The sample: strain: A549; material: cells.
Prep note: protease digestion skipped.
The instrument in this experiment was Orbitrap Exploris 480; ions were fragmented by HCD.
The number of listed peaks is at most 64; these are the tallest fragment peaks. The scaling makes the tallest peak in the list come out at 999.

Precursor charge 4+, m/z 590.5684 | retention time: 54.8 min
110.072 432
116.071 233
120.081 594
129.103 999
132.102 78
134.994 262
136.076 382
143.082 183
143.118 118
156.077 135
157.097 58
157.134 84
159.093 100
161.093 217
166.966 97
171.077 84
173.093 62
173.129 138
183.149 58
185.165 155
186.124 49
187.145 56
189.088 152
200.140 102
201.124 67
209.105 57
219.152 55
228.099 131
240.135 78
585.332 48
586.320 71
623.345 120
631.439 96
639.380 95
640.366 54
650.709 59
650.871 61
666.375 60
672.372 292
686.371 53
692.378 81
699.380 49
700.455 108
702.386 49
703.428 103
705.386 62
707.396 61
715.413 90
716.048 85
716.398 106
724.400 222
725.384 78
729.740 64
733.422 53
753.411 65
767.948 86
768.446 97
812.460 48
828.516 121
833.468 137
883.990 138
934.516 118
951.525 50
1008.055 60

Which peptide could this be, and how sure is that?
1) STGVFTTMEKAGAHLQGGAKRVI	secure, 99%

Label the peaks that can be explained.
132.102  y1
700.455  y7
828.516  y8
639.380  y13^2
703.428  y14^2
767.948  y15^2
833.468  y16^2
883.990  y17^2
934.516  y18^2
623.345  y18^3
1008.055  y19^2
672.372  y19^3
705.386  y20^3
724.400  y21^3
189.088  b2
171.077  b2-18
228.099  b3-18
161.093  a2
586.320  parent-17^4
129.103  internal GV-28
157.097  internal GV
200.140  internal KA
209.105  internal AH
110.072  H immonium
120.081  F immonium
768.446  y15^2+i

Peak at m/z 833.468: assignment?
The ion observed at m/z 833.468 is y16^2. It represents the last 16 residues (MEKAGAHLQGGAKRVI), charge 2+.